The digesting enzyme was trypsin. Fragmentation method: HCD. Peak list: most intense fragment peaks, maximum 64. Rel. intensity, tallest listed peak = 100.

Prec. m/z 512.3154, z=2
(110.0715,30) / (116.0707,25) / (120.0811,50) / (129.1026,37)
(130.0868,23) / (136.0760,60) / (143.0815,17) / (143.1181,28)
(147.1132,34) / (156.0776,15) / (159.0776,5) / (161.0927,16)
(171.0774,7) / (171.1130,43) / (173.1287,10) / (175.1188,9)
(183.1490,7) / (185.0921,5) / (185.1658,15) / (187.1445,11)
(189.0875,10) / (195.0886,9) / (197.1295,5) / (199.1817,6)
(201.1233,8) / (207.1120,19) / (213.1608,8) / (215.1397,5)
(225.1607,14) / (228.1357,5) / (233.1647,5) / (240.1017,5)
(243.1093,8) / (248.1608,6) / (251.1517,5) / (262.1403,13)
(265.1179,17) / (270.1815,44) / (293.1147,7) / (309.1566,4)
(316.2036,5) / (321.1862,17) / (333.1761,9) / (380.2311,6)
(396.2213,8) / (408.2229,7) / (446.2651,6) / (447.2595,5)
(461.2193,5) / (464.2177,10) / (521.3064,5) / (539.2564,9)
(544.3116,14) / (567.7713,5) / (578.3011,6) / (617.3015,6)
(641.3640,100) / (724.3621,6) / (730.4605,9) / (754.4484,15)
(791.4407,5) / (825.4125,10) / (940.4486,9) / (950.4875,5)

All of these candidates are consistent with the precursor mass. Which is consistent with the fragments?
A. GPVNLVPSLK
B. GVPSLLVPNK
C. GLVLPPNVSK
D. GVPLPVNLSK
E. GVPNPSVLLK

Answer: C
Matched b and y ions stand at 1 for A, 1 for B, 8 for C, 1 for D and 1 for E.

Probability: 99%
Ions assigned: 641.3640 y6, 270.1815 b3, 171.1130 b2, 129.1026 y1-H2O, 147.1132 y1, 143.1181 a2, 130.0868 y1-NH3, 321.1862 y6^2, 754.4484 y7, 544.3116 y5, 408.2229 int(PPNV), 447.2595 y4, 309.1566 int(PPN)